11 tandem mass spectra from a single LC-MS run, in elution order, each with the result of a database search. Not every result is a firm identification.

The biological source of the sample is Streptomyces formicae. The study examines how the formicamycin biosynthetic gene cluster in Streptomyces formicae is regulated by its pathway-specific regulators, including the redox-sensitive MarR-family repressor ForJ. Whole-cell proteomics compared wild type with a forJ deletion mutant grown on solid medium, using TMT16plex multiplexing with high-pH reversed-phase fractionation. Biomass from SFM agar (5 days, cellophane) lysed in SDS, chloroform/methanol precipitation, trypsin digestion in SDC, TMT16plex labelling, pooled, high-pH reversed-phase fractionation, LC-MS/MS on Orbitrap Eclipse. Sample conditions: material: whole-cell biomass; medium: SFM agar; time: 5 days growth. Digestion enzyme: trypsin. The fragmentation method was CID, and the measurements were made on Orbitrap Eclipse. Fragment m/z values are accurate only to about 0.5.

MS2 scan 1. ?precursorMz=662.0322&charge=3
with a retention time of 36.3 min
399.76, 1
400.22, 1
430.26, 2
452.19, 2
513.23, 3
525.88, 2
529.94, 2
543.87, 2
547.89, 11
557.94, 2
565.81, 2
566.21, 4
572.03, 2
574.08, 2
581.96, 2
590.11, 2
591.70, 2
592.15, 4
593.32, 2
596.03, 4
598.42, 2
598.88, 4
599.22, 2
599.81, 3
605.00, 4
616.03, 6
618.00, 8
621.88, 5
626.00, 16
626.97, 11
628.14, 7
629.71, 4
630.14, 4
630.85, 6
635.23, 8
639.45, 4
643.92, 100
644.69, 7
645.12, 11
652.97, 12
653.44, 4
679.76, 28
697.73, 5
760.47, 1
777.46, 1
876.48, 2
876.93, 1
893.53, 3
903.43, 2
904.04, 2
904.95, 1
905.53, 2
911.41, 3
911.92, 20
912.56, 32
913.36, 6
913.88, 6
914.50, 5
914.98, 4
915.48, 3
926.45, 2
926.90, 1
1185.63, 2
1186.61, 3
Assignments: none made
Best candidate: no confident match

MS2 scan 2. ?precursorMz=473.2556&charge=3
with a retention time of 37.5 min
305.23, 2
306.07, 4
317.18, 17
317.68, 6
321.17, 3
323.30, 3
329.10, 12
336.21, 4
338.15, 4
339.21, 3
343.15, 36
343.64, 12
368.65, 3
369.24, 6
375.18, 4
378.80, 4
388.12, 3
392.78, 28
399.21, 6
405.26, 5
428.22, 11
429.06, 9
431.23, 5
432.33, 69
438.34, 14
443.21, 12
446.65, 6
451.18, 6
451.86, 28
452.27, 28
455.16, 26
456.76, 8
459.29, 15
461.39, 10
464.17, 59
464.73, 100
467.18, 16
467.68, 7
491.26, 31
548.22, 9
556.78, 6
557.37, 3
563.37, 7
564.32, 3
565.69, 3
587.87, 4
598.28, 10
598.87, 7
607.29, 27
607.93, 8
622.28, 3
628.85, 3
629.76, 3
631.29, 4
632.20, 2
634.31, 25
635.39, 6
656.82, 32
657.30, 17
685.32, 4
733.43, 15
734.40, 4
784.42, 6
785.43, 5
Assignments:
563.37 y_4
634.31 y_5 +A
733.43 y_6 +V
464.73 y_8++ +GH
491.26 b_2 +(tmtpro)-AD
548.22 b_3 +G
685.32 b_4 +H
343.15 b_4++
784.42 b_5 +V
392.78 b_5++
428.22 b_6++ +A
657.30 a_4
564.32 y_4 M+1
635.39 y_5 M+1
734.40 y_6 M+1
Best candidate: (tmtpro)-ADGHVAQM(ox)IR
Est. probability: 85%
Alternatives: none in contention
Mods: a TMTpro tag on the N-terminus and oxidation on M8
Source protein: N-acetylmuramoyl-L-alanine amidase (KY5_5644c, A0A291QGD0)
Organism: Streptomyces formicae
Order not shown by the fragments: A1-D2, Q7-R10

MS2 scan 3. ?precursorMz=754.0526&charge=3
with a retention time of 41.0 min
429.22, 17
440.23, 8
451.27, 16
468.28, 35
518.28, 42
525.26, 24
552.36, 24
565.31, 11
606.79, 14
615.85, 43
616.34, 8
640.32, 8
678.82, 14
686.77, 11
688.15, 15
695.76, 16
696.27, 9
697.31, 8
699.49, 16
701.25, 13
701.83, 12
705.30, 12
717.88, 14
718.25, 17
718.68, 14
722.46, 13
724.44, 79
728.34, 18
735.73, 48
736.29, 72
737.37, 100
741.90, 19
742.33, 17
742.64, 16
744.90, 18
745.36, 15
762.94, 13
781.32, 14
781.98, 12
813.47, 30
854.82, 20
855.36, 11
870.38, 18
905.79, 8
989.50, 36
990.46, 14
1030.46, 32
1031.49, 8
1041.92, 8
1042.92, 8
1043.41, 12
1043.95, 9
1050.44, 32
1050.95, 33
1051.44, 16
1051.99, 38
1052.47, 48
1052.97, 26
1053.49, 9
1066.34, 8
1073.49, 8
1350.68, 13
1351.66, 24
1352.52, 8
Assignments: none made
Best candidate: none found

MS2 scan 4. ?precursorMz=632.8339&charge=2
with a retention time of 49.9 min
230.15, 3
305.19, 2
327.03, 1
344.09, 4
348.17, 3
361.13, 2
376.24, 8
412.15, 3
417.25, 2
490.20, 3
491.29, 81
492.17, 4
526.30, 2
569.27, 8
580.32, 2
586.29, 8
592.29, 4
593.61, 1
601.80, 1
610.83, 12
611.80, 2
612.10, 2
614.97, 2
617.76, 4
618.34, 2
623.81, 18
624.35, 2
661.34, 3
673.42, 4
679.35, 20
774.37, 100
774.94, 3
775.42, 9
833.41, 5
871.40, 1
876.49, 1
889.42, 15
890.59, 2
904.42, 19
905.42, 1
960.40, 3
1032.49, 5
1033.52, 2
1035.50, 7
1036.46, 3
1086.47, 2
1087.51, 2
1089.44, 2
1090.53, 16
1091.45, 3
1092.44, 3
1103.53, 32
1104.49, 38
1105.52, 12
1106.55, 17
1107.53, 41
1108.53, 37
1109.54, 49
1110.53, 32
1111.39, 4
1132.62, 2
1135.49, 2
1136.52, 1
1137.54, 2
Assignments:
361.13 y_2 +WR
586.29 y_5 +PGA
673.42 y_6 +S
774.37 y_7 +T
889.42 y_8 +D
376.24 b_1 +(tmtpro)-A
491.29 b_2 +D
592.29 b_3 +T
679.35 b_4 +S
833.41 b_6 +PG
904.42 b_7 +A
1090.53 b_8 +W
344.09 y_2-NH3
569.27 y_5-NH3
871.40 y_8-H2O
661.34 b_4-H2O
348.17 a_1
623.81 precursor-H2O++
492.17 b_2 M+1
890.59 y_8 M+1
905.42 b_7 M+1
1091.45 b_8 M+1
Best candidate: (tmtpro)-ADTSPGAWR
Est. probability: 90%
Alternatives: none in contention
Mods: a TMTpro tag on the N-terminus
Order not shown by the fragments: P5-G6

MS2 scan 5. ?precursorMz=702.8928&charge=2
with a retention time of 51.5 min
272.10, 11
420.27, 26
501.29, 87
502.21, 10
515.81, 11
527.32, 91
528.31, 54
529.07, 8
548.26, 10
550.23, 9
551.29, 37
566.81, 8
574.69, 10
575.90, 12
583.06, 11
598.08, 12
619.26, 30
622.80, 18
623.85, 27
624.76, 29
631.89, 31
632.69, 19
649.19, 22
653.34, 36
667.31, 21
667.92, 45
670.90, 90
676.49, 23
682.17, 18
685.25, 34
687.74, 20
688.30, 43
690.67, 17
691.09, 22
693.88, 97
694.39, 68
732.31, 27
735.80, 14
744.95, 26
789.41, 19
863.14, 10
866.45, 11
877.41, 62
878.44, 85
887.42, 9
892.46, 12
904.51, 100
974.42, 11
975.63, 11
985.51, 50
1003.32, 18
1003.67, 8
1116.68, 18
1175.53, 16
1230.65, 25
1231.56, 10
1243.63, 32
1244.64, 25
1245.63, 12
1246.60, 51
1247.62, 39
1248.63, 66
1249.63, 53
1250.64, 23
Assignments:
501.29 y_4
985.51 y_8
420.27 b_1 +(tmtpro)-D
548.26 b_2 +Q
676.49 b_3 +Q
789.41 b_4 +I
904.51 b_5 +D
1003.32 b_6 +V
1116.68 b_7 +I
1230.65 b_8 +N
272.10 y_2-NH3
887.42 b_5-NH3
693.88 precursor-H2O++
502.21 y_4 M+1
1231.56 b_8 M+1
Best candidate: (tmtpro)-DQQIDVINR
Est. probability: 95%
Alternatives: none in contention
Mods: a TMTpro tag on the N-terminus
Source protein: Formate acetyltransferase (KY5_3395c, A0A291QAA0)
Organism: Streptomyces formicae
Order not shown by the fragments: none

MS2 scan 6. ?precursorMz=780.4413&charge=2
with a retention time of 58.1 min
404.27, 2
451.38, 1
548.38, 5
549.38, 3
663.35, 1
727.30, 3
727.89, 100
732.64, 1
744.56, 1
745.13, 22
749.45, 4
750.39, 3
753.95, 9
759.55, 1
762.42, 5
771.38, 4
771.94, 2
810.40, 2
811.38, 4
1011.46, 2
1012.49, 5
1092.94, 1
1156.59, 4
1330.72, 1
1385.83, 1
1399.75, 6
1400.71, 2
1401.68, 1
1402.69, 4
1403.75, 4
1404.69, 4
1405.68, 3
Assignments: none made
Best candidate: no reliable match

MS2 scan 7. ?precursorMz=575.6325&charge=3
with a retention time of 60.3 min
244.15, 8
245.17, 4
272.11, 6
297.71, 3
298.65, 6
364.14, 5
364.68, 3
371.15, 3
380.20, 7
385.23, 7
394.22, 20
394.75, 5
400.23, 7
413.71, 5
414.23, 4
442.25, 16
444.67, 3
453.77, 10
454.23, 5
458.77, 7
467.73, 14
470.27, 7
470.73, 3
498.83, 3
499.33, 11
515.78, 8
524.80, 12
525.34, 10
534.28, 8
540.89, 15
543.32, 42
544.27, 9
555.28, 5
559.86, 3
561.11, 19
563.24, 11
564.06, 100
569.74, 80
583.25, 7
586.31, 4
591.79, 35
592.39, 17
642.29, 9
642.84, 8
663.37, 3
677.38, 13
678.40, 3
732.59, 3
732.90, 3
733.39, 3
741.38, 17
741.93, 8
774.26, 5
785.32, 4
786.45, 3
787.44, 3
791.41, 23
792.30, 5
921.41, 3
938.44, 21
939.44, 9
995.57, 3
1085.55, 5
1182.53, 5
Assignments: none made
Best candidate: none found

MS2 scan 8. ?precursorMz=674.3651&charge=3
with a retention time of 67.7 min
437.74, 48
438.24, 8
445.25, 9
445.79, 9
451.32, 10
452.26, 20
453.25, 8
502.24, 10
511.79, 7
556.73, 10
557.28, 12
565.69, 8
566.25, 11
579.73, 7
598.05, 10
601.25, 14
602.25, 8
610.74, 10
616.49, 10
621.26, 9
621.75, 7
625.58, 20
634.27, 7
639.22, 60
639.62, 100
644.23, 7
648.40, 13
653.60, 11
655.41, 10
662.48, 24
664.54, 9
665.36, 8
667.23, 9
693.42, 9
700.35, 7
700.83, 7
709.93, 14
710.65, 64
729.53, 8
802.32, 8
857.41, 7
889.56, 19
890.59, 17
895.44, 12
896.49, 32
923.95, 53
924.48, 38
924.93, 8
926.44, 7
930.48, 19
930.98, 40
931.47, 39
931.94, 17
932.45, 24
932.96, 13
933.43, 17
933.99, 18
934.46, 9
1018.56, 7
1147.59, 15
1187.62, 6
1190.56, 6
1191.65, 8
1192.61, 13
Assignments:
621.26 y_5
437.74 y_7++ +PR
502.24 y_8++ +E
802.32 y_13++
616.49 b_3 +(tmtpro)-IVV
729.53 b_4 +L
889.56 b_5 +C(cam)
1018.56 b_6 +E
1147.59 b_7 +E
700.83 b_9++ +PR
923.95 b_13++
Best candidate: (tmtpro)-IVVLC(cam)EEPRPAYDR
Est. probability: 95%
Alternatives: none in contention
Mods: a TMTpro tag on the N-terminus and carbamidomethylation on C5
Source protein: assimilatory sulfite reductase (ferredoxin) (KY5_2545, A0A291Q7V3)
Organism: Streptomyces formicae
Order not shown by the fragments: P8-R9, P10-D13

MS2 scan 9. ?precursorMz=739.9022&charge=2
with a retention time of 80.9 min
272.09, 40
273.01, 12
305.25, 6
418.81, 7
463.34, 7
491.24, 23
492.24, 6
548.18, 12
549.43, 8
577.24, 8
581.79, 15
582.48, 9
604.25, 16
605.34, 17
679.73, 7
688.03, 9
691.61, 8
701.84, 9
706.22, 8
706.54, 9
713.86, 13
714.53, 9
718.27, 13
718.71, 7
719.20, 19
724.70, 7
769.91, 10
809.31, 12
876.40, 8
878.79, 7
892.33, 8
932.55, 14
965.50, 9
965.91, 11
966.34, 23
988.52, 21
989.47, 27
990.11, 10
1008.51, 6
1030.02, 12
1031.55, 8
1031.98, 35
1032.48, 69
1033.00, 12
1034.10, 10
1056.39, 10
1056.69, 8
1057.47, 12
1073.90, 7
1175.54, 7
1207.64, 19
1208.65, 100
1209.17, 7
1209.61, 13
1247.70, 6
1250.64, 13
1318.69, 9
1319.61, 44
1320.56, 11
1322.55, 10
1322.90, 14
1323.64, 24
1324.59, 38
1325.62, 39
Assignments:
272.09 y_2 +PR
548.18 y_4 +FE
988.52 y_8
491.24 b_1 +(tmtpro)-W
604.25 b_2 +I
1207.64 b_7
463.34 a_1
492.24 b_1 M+1
Best candidate: (tmtpro)-WITPEFEPR
Est. probability: 35%
Alternatives: none in contention

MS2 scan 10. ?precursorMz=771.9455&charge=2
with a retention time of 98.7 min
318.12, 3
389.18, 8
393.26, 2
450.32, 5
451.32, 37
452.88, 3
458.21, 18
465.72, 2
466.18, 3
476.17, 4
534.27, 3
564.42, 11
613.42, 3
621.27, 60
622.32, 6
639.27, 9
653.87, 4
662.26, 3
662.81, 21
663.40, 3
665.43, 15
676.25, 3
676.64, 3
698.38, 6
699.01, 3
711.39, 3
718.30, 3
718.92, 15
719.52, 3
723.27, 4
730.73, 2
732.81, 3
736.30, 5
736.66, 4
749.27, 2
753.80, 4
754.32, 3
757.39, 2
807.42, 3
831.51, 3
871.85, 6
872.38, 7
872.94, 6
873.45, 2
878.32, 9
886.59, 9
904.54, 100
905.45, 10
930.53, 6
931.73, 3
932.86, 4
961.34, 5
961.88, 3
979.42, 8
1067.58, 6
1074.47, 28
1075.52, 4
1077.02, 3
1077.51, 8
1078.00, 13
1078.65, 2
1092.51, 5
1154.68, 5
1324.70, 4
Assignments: none made
Best candidate: no peptide assigned

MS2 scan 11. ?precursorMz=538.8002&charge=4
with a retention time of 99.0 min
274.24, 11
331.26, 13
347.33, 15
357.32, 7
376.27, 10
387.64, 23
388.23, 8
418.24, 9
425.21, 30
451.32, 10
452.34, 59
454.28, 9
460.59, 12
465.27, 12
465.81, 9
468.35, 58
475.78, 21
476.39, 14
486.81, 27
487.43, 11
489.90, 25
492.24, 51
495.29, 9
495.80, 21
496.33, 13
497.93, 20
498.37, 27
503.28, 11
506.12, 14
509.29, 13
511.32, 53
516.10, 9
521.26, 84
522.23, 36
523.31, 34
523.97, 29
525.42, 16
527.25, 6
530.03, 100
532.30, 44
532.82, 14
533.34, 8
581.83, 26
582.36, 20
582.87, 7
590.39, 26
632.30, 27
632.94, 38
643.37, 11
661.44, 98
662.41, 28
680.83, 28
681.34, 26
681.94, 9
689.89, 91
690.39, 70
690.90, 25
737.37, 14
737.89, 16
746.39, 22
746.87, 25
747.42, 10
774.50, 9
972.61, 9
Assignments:
425.21 y_7++
475.78 y_8++ +T
532.30 y_9++ +L
581.83 y_10++ +V
632.30 y_11++ +T
689.89 y_12++ +D
418.24 b_1 +(tmtpro)-L
590.39 b_3 +DG
661.44 b_4 +A
774.50 b_5 +L
972.61 b_7-H2O
643.37 b_4-H2O or b_10-H2O++
746.39 y_13++ or a_5
662.41 b_4 M+1
Best candidate: (tmtpro)-LDGALDTVLTALDHHTR
Est. probability: 85%
Alternatives: none in contention
Mods: a TMTpro tag on the N-terminus
Source protein: Putative regulatory protein (KY5_8057, A0A291QNL4)
Organism: Streptomyces formicae
Order not shown by the fragments: D2-G3, A11-R17